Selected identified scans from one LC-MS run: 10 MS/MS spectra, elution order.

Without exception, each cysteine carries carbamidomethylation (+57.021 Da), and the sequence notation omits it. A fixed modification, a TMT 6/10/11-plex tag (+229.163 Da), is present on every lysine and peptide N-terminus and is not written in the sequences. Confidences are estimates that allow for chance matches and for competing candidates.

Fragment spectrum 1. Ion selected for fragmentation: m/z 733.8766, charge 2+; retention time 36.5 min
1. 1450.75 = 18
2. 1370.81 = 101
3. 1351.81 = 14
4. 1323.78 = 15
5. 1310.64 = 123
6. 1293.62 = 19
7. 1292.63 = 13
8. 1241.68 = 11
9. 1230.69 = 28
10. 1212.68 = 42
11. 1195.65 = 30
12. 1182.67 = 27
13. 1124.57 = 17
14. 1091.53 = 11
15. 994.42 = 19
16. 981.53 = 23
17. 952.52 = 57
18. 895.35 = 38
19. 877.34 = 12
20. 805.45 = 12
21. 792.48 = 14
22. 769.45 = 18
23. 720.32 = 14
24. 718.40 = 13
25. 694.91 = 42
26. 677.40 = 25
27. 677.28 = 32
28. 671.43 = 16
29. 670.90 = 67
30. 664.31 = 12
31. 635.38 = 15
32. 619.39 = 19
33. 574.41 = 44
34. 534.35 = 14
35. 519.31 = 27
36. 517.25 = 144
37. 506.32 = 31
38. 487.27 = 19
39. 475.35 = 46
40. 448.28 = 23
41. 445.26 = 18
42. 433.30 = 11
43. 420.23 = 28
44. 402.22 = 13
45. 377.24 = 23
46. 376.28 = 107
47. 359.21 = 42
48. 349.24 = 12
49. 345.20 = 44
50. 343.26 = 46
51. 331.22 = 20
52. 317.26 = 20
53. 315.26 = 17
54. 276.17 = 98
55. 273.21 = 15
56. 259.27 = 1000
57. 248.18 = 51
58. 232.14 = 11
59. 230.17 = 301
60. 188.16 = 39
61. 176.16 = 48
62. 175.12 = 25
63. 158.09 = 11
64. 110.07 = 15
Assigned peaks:
175.12: y1
276.17: y2
377.24: b1
448.28: b2
519.31: b3
1292.63: b11
158.09: y1-NH3
349.24: a1
230.17: whole tag
Peptide call: FAAVGEGTNDTR [very likely]

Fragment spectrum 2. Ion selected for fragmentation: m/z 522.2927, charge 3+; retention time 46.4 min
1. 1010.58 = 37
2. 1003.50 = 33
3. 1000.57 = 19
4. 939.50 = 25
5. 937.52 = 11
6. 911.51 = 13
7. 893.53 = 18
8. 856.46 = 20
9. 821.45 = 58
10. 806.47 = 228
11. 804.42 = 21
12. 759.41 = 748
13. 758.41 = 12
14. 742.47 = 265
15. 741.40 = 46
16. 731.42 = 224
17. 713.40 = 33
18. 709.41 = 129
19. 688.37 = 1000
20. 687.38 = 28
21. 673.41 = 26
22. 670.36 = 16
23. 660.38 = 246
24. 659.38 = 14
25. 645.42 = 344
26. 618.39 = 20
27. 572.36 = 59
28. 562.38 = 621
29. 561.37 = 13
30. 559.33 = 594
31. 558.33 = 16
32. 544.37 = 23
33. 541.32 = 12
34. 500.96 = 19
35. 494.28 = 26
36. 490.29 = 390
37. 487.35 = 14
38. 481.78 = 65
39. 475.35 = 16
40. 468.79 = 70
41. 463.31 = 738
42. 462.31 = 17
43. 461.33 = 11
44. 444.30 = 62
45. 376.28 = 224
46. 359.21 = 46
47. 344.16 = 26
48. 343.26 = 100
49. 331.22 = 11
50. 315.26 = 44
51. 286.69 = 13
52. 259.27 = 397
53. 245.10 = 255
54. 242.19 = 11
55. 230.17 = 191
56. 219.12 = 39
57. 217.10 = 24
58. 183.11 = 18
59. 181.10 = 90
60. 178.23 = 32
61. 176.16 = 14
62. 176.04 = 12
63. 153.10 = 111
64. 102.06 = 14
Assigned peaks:
376.28: y1
463.31: y2
562.38: y3
709.41: y4
806.47: y5
343.26: b1
444.30: b2
559.33: b3
688.37: b4
759.41: b5
856.46: b6
1003.50: b7
544.37: y3-H2O
645.42: y4-CH4SO
742.47: y5-CH4SO
541.32: b3-H2O
670.36: b4-H2O
741.40: b5-H2O
939.50: b7-CH4SO
315.26: a1
660.38: a4
731.42: a5
500.96: precursor-CH4SO 3+
217.10: int. PM[Oxidation]-CO
245.10: int. PM[Oxidation]
344.16: int. PM[Oxidation]V
102.06: imm. E
230.17: whole tag
Peptide call: LTDEAPM[Oxidation]VSK [near certain]

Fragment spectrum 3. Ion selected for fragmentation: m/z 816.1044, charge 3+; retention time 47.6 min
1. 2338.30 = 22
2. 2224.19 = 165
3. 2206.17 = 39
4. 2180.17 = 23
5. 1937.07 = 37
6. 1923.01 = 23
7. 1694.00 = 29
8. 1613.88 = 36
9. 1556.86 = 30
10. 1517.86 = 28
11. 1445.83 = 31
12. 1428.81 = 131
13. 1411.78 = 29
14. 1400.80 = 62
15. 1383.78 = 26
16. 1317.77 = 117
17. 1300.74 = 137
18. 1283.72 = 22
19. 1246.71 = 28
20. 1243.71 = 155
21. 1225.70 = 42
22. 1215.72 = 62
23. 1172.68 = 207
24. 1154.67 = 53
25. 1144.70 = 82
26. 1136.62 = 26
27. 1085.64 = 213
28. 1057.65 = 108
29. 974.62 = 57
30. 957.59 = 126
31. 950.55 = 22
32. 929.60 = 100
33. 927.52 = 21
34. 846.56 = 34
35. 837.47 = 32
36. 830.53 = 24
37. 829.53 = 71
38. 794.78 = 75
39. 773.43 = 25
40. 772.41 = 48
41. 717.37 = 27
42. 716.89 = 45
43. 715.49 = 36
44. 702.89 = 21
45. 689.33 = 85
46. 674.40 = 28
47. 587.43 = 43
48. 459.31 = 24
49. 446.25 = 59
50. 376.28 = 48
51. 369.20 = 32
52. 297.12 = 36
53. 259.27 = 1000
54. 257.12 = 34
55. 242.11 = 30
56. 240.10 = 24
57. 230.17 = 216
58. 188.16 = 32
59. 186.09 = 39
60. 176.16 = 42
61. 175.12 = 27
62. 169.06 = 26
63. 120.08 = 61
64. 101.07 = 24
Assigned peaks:
376.28: y1
446.25: b2
689.33: b5
1246.71: b8
716.89: b10 2+
773.43: b11 2+
459.31: y2-CH4SO
674.40: y4-CH4SO
837.47: y5-CH4SO
950.55: y6-CH4SO
1136.62: y8-CH4SO
1694.00: y11-CH4SO
1937.07: y14-CH4SO
794.78: precursor-CH4SO 3+
230.17: whole tag
Peptide call: TDAGDVTKGELYTNM[Oxidation]K [very likely]

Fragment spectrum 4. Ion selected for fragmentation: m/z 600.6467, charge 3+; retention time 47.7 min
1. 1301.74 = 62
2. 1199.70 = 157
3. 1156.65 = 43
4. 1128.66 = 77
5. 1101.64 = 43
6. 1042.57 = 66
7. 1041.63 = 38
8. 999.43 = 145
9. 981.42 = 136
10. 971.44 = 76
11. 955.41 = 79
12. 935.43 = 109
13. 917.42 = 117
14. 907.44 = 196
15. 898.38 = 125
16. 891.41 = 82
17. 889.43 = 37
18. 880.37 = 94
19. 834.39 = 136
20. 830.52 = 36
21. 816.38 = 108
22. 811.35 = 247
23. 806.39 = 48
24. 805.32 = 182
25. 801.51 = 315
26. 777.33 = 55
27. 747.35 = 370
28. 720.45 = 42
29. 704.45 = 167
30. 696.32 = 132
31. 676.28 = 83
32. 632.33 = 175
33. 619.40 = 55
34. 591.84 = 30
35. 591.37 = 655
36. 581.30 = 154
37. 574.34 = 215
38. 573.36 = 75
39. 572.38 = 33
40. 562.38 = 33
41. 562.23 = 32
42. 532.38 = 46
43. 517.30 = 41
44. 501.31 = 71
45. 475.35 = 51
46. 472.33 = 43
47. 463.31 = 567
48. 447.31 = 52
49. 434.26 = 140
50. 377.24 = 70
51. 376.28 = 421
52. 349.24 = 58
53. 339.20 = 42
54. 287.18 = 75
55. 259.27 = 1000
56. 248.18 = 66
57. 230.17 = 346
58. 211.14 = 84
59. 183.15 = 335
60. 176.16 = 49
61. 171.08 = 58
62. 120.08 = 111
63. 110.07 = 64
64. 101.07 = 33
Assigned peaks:
376.28: y1
463.31: y2
591.37: y3
704.45: y4
801.51: y5
377.24: b1
434.26: b2
581.30: b3
696.32: b4
811.35: b5
898.38: b6
999.43: b7
573.36: y3-H2O
574.34: y3-NH3
287.18: y3-H2O 2+
517.30: b3-CH4SO
632.33: b4-CH4SO
747.35: b5-CH4SO
834.39: b6-CH4SO
880.37: b6-H2O
935.43: b7-CH4SO
981.42: b7-H2O
349.24: a1
971.44: a7
183.15: int. PI-CO
211.14: int. PI
339.20: int. PIQ
101.07: imm. Q
120.08: imm. F
230.17: whole tag
Peptide call: FGM[Oxidation]DDSTPIQSK [near certain]

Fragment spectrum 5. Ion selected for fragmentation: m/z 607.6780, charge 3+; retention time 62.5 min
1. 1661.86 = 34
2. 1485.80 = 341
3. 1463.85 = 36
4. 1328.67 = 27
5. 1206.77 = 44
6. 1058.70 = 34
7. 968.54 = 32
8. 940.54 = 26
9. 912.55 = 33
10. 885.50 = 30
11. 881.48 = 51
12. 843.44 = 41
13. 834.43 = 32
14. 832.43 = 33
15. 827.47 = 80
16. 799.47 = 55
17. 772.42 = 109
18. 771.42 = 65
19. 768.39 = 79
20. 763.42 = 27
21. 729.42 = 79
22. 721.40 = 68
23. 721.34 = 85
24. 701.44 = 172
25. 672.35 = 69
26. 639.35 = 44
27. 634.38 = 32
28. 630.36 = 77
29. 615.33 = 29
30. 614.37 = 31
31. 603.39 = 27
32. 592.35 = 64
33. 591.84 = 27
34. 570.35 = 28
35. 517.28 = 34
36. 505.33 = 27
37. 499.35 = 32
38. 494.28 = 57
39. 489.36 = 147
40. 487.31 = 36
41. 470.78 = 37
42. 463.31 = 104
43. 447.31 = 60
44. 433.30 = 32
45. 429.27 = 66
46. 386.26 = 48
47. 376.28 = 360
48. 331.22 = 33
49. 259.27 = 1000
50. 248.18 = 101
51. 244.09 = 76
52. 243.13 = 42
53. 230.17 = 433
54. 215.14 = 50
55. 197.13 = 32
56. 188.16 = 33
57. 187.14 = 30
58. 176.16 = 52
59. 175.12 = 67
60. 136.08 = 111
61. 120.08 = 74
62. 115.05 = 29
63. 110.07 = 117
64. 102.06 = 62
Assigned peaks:
175.12: y1
639.35: y5
768.39: y6
881.48: y7
940.54: b7
470.78: b7 2+
591.84: b9 2+
912.55: a7
102.06: imm. E
136.08: imm. Y
230.17: whole tag
Peptide call: RGEGPTLIETISYR [very likely]

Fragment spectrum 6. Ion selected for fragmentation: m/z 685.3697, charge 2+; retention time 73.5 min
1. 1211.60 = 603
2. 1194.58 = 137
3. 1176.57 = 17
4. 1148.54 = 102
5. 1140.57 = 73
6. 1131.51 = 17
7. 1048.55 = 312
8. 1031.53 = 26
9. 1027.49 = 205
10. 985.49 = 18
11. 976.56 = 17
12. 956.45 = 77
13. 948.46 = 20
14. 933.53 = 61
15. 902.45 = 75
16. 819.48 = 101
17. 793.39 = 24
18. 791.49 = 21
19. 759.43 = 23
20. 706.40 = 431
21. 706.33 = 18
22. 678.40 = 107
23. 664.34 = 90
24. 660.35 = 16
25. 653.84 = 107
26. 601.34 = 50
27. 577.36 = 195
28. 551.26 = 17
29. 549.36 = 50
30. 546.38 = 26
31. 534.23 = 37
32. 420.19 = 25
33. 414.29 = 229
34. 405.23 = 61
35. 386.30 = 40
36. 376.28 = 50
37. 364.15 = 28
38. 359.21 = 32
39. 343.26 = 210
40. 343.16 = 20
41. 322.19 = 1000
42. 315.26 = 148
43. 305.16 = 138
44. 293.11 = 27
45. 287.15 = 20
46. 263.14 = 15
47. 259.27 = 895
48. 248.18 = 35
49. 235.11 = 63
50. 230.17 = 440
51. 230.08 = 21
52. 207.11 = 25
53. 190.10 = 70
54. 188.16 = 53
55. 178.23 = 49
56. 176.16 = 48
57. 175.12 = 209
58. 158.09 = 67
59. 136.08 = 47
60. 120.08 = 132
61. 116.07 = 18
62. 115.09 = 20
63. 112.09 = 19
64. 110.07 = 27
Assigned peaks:
175.12: y1
322.19: y2
551.26: y4
664.34: y5
793.39: y6
956.45: y7
1027.49: y8
343.26: b1
414.29: b2
577.36: b3
706.40: b4
819.48: b5
933.53: b6
1048.55: b7
158.09: y1-NH3
305.16: y2-NH3
420.19: y3-NH3
534.23: y4-NH3
1031.53: b7-NH3
315.26: a1
386.30: a2
549.36: a3
678.40: a4
791.49: a5
207.11: int. AY-CO
230.08: int. ND
235.11: int. AY
293.11: int. YE
343.16: int. IND
364.15: int. AYE
112.09: imm. R-NH3
120.08: imm. F
136.08: imm. Y
230.17: whole tag
Peptide call: LAYEINDFR [near certain]

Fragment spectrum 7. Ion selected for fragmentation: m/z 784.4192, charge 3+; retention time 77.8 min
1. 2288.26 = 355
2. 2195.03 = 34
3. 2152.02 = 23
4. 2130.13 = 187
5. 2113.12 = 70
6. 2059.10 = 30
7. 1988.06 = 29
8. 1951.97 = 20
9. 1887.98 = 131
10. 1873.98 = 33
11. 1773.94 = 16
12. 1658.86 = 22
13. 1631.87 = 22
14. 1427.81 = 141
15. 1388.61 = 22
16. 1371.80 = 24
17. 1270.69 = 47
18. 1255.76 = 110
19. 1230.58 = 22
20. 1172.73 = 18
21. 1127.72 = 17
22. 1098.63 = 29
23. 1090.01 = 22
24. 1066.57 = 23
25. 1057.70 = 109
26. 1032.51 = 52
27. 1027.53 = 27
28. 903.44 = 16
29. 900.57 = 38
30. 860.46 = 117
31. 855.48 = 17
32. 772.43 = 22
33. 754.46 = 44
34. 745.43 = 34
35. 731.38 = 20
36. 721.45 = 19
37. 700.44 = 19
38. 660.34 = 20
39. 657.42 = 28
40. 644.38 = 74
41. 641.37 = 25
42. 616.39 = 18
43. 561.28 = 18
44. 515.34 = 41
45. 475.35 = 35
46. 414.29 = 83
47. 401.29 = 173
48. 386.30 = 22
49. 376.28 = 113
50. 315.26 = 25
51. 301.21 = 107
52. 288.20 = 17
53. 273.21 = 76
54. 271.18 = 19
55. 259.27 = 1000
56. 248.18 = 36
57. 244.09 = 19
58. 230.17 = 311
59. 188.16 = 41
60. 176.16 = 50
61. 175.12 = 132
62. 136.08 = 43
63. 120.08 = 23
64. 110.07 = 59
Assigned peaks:
175.12: y1
288.20: y2
401.29: y3
700.44: y6
1057.70: y7
1172.73: y8
301.21: b1
414.29: b2
515.34: b3
644.38: b4
745.43: b5
860.46: b6
1032.51: b8
271.18: y2-NH3
1255.76: y9-CH4SO
1427.81: y11-CH4SO
1873.98: y15-CH4SO
1230.58: b10-CH4SO
1658.86: b12-CH4SO
273.21: a1
386.30: a2
616.39: a4
657.42: int. DKAI
230.17: whole tag
Peptide call: ALTETDGDM[Oxidation]DKAIDLLR [near certain]

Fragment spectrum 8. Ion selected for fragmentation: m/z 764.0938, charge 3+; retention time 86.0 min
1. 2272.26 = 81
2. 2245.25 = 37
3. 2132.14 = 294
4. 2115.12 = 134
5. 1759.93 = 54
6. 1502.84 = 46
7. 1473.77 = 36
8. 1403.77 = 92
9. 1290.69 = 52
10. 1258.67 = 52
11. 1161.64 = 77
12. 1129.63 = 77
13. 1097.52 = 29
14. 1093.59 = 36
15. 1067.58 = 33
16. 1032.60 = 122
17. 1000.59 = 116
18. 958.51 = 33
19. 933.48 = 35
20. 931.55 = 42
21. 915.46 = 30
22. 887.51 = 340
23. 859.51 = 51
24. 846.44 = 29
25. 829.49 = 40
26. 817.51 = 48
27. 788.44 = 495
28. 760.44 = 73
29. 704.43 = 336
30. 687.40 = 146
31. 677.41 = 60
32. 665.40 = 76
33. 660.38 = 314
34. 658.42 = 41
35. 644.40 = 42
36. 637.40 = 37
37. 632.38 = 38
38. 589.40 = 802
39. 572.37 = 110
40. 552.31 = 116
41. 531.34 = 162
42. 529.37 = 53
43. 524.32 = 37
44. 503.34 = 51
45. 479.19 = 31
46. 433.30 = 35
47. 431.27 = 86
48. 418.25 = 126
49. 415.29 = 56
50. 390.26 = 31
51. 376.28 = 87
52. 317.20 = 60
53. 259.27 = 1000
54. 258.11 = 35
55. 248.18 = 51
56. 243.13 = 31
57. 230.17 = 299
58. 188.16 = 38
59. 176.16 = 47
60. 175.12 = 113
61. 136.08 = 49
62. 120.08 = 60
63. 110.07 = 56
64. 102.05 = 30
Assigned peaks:
175.12: y1
589.40: y3
704.43: y4
817.51: y5
931.55: y6
1032.60: y7
1161.64: y8
1290.69: y9
1403.77: y10
1502.84: y11
317.20: b1
418.25: b2
531.34: b3
660.38: b4
788.44: b5
887.51: b6
1000.59: b7
1129.63: b8
1258.67: b9
1473.77: b11
572.37: y3-NH3
687.40: y4-NH3
390.26: a2
503.34: a3
632.38: a4
760.44: a5
859.51: a6
243.13: int. IE
258.11: int. EQ
415.29: int. GK
102.05: imm. E
230.17: whole tag
Peptide call: STIEQVLEETNIDGKR [near certain]

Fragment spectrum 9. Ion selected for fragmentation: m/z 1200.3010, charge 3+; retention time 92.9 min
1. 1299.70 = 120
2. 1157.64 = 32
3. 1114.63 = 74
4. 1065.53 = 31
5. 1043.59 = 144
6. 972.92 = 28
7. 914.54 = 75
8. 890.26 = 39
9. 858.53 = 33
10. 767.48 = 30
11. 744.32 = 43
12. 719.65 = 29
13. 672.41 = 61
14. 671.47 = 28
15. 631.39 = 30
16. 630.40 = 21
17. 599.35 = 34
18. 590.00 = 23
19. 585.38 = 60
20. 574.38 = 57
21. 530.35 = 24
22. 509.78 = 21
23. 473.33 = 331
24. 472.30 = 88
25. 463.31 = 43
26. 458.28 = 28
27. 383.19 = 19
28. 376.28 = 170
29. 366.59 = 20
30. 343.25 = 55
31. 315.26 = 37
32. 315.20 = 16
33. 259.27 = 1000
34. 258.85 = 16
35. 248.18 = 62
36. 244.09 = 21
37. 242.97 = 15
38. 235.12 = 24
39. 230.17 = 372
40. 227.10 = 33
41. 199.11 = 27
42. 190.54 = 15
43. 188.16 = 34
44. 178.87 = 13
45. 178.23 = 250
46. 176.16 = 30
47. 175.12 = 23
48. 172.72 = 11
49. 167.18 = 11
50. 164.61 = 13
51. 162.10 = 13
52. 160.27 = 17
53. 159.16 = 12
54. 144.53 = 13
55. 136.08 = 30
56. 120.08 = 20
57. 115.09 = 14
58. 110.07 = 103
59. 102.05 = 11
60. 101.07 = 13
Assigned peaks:
376.28: y1
473.33: y2
574.38: y3
343.25: b1
472.30: b2
585.38: b3
672.41: b4
914.54: b6
1043.59: b7
1114.63: b8
1299.70: b10
767.48: b5-H2O
315.26: a1
101.07: imm. Q
102.05: imm. E
110.07: imm. H
136.08: imm. Y
230.17: whole tag
Peptide call: LEISIEEAQGIHPEYM[Oxidation]VGDVVEIEVTPK [very likely]

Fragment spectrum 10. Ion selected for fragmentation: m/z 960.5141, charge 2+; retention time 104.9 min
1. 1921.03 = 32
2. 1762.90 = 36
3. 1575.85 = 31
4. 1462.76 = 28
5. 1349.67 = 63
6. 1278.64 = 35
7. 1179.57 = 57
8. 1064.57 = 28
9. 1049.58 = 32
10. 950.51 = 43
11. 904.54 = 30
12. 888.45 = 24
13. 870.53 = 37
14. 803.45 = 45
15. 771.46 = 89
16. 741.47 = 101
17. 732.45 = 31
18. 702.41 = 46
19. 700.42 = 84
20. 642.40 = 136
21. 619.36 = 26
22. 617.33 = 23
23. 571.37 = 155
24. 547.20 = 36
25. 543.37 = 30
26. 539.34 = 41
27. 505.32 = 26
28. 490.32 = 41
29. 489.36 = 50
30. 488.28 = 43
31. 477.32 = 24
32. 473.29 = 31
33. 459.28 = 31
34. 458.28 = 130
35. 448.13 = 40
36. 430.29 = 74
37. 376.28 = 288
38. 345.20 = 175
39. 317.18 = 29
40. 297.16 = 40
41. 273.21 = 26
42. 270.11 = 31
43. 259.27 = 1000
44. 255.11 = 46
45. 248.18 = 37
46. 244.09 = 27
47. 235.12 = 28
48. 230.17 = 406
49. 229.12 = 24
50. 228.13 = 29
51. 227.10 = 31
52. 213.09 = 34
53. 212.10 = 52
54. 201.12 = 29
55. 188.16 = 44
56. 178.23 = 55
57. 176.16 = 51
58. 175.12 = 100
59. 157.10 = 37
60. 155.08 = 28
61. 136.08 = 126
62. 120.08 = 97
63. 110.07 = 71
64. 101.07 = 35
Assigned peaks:
175.12: y1
488.28: y4
617.33: y5
888.45: y8
1179.57: y10
1278.64: y11
1349.67: y12
1462.76: y13
1575.85: y14
345.20: b1
458.28: b2
571.37: b3
642.40: b4
741.47: b5
904.54: b6
430.29: a2
543.37: a3
101.07: imm. Q
136.08: imm. Y
230.17: whole tag
Peptide call: DILAVYQAAEEAIER [near certain]

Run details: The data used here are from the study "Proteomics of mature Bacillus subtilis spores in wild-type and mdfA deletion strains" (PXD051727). The sample comes from Bacillus subtilis PY79. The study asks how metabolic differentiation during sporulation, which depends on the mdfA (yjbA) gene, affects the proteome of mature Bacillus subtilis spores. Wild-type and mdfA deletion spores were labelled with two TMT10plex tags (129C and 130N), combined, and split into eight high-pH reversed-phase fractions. Recorded for this sample: strain: PY79; material: mature spores; extract: high pH reversed-phase peptide fraction; fraction: 3. Protein digestion was performed with trypsin. Mass spectrometer: Orbitrap Fusion.